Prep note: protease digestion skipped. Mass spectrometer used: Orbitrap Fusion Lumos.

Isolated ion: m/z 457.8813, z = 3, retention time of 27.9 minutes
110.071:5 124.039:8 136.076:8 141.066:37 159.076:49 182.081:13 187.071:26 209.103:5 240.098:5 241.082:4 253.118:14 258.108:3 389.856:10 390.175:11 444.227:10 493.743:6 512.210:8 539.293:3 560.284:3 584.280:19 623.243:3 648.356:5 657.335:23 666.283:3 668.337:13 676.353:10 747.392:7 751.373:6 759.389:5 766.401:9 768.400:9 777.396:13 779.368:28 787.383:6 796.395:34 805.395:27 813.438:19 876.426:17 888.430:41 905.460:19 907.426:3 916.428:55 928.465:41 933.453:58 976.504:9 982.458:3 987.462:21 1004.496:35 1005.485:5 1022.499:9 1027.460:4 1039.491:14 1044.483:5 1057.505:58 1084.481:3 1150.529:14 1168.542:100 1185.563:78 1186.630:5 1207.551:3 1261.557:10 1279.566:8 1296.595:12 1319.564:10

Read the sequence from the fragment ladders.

Precursor m/z 457.8813 at 3+ works out to 1370.622 Da neutral mass.

y series from the C-terminal end, starting value H2O + H+ (19.018):
y1 182.081: +163.063 = Y
y2 253.118: +71.037 = A
y3 390.175: +137.057 = H
y5 560.284: +170.109 = a gap that fits A + V, or G + L/I (order open)
y6 657.335: +97.051 = P
y7 813.438: +156.103 = R
y8 928.465: +115.027 = D
y9 1057.505: +129.040 = E
y10 1185.563: +128.058 = Q
Intact peptide (MH+) less the final y ion: 186.07 = a gap that fits W, or A + D, or E + G (order open)

b ions read from the N-terminal end; the starting point is a proton (1.007):
b ion 187.071: +186.064 = a gap that fits W, or A + D, or E + G (order open)
b ion 982.458: +795.387 = residues not identified by this step
The whole peptide (MH+ - H2O) lies 371.16 above the last b ion, matching residues not identified by this step

From these steps alone: [186.064 Da]QEDRP[170.109 Da]HAY.

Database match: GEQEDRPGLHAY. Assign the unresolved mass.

The gap of 186.064 is GE, calculated 186.064.
The gap of 170.109 is GL, calculated 170.106.
The whole peptide comes to 1370.621 Da, against 1370.622 measured.

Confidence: confident
Assigned peaks:
110.071: immonium H
136.076: immonium Y
159.076: a2
182.081: y1
187.071: b2
209.103: int. HA
240.098: int. EQ-H2O
253.118: y2
258.108: int. EQ
390.175: y3
560.284: y5
584.280: y10-H2O²⁺
657.335: y6
813.438: y7
928.465: y8
982.458: b9
1039.491: y9-H2O
1057.505: y9
1168.542: y10-NH3
1185.563: y10
1296.595: y11-H2O